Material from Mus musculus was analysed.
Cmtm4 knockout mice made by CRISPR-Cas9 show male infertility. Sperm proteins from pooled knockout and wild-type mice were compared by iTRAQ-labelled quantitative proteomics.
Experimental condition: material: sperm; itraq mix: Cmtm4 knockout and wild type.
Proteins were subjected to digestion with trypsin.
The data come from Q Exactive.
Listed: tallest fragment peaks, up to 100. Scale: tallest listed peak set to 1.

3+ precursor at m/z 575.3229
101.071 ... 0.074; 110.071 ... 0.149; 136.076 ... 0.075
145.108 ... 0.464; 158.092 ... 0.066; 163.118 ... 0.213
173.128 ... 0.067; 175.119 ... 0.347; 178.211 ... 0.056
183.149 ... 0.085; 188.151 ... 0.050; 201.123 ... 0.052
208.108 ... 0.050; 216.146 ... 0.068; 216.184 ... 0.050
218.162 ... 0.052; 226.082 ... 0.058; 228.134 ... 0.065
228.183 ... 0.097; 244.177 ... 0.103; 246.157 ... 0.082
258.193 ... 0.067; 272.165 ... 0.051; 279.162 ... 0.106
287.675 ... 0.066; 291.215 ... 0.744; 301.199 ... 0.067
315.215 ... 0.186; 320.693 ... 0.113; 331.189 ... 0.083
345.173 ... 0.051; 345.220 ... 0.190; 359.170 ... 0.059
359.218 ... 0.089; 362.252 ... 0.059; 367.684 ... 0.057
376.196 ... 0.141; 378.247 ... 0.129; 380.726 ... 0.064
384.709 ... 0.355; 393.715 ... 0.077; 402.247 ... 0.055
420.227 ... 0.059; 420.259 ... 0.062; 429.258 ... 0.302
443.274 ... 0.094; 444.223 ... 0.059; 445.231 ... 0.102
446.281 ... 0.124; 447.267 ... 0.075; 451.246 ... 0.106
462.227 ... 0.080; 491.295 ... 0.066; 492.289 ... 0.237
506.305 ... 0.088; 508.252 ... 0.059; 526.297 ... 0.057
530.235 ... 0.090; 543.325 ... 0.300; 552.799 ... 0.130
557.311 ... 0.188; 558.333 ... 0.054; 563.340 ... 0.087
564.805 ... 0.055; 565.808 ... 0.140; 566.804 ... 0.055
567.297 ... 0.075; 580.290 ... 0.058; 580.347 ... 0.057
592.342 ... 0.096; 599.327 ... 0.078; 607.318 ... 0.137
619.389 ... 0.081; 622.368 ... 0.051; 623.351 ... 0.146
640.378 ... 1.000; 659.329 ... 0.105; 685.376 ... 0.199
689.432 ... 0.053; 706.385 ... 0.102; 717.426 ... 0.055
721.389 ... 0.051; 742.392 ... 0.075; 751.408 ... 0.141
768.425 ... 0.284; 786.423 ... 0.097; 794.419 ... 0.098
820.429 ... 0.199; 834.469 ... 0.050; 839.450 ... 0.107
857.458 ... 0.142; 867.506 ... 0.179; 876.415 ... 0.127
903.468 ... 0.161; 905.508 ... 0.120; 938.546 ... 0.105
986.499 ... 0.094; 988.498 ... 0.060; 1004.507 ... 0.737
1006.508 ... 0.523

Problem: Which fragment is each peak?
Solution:
| m/z | ion |
|---|---|
| 640.378 | y6 |
| 145.108 | cleaved tag |
| 175.119 | y1 |
| 429.258 | b3 |
| 543.325 | y5 |
| 685.376 | b5 |
| 557.311 | b4 |
| 315.215 | b2 |
| 867.506 | y8 |
| 623.351 | y6-NH3 |
| 857.458 | b7 |
| 751.408 | y7-NH3 |
| 320.693 | y6^2+ |
| 839.450 | b7-H2O |
| 938.546 | y9 |
| 786.423 | b6 |
| 101.071 | immonium Q |
| 216.146 | b1 |
| 158.092 | y1-NH3 |
| 526.297 | y5-NH3 |
| 622.368 | y6-H2O |
| 272.165 | y5^2+ |
| 188.151 | a1 |

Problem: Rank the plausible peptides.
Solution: [iTRAQ4plex]-AVNQQTAVQPPATVR [0.99]

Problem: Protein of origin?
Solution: Aminopeptidase N (Anpep, P97449), residues 523 to 537.

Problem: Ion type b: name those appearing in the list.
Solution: b1, b2, b3, b4, b5, b6 and b7.